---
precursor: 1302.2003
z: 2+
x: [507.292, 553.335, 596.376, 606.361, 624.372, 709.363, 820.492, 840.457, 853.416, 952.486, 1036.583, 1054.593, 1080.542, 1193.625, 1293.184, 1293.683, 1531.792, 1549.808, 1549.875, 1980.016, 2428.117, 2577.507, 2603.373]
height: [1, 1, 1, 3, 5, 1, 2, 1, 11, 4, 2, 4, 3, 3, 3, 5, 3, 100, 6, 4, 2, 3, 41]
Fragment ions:
507.292 → b6-H2O+
553.335 → int(PIVSGV)
596.376 → a7+
606.361 → b7-H2O+
624.372 → b7+
709.363 → y6+
820.492 → b9+
853.416 → y8+
952.486 → y9+
1036.583 → b11-H2O+
1054.593 → b11+
1080.542 → y10+
1193.625 → y11+
1293.184 → precursor-H2O++
1293.683 → precursor-NH3++
1531.792 → y15-H2O+
1549.808 → y15+
1980.016 → y19+
2603.373 → precursor+
Putative IDs:
#1 APIVSGVPVSFPGTTLQVGSSGQYVR: fairly confident
Molecular formula: C117H187N31O36; Precursor error: +4.0 ppm; Matched intensity: 95%; From protein: Spore cortex-lytic enzyme pre-pro-form (sleC, Q188Z5); Species: Clostridioides difficile; Measured neutral mass: 2602.386 Da; Residues the ladder does not order: A1-V7, P8-V9, S10-F11, P12-T15, G19-S20, S21-R26

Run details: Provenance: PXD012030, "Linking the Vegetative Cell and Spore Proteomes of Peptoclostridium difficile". The sample was sourced from Clostridioides difficile 630. The digest was prepared with trypsin.